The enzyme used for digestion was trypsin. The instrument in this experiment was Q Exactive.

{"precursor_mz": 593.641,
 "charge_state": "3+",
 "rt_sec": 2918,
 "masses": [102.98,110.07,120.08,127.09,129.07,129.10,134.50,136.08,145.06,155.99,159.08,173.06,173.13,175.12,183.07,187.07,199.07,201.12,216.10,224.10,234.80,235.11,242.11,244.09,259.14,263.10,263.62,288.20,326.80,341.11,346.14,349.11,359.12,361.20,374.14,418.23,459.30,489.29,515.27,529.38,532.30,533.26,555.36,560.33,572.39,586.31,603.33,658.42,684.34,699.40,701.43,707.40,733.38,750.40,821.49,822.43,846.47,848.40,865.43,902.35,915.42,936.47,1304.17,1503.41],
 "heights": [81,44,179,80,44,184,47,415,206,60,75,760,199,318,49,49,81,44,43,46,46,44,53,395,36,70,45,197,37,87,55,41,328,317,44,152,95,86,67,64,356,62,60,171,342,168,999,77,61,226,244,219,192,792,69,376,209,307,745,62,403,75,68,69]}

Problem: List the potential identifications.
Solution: DANRLNSGSYELK(carb)LR
ID confidence: 0.90

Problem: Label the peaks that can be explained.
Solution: 136.08: Imm-Y, 159.08: a2, 175.12: y1, 187.07: b2, 288.20: y2, 346.14: NSGS internal, 459.30: y3, 555.36: y4-NH3, 572.39: y4, 684.34: b6, 701.43: y5, 915.42: b9